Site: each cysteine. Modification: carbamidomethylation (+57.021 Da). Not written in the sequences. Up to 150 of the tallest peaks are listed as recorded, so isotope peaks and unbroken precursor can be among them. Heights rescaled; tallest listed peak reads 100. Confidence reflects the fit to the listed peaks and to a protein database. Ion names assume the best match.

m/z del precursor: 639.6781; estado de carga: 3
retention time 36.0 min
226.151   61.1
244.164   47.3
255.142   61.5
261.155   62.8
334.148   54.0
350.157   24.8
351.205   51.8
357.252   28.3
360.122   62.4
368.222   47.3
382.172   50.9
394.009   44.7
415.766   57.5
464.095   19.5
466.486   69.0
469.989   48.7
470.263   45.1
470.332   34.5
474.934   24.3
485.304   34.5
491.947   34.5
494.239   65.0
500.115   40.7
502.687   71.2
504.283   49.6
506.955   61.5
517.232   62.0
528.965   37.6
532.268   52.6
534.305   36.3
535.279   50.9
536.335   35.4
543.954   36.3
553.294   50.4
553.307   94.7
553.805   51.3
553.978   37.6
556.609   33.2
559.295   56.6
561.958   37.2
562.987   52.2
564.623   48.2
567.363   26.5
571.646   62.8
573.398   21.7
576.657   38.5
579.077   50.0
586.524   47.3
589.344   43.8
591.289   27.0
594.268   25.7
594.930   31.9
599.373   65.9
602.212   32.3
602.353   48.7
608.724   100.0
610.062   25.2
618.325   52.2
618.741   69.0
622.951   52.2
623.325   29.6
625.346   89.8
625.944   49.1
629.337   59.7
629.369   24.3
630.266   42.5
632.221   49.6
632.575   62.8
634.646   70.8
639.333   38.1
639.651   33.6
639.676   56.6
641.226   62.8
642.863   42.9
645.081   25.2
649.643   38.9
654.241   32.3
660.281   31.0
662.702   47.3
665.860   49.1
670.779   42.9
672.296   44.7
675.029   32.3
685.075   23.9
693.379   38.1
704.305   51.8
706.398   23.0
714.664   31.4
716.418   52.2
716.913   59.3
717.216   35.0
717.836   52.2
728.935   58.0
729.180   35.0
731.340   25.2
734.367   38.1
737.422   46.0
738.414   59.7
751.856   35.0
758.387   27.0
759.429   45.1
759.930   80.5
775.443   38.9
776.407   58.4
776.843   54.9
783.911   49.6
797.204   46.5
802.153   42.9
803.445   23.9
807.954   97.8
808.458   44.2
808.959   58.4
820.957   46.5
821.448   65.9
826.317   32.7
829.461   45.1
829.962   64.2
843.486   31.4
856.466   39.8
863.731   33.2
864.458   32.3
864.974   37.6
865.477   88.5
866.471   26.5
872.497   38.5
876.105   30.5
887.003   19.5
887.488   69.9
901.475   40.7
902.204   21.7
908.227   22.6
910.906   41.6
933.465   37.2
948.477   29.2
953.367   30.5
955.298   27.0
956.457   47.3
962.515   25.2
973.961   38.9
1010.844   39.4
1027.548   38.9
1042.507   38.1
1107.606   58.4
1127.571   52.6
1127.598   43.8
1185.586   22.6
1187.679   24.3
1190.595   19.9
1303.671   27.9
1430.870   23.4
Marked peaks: y(2) 244.16, y(3) 357.25, y(4) 470.33, y(14)+++ 553.31, y(5) 599.37, y(12)++ 737.42, y(14)-NH3++ 820.96, y(14)++ 829.46, y(14)++ isotope 829.96, y(15)-NH3++ 856.47, y(15)++ 864.97, y(7) 865.48, y(10)-H2O 1187.68
Top candidate: TSAPSPK(carb)VLQHEELLPK
Confidence in the match: 40%
Not ruled out: nothing close

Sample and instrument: Recorded for this sample: organism: Macaca fascicularis; material: sperm. Proteins were cut into peptides with trypsin. Mass spectrometer used: timsTOF Pro.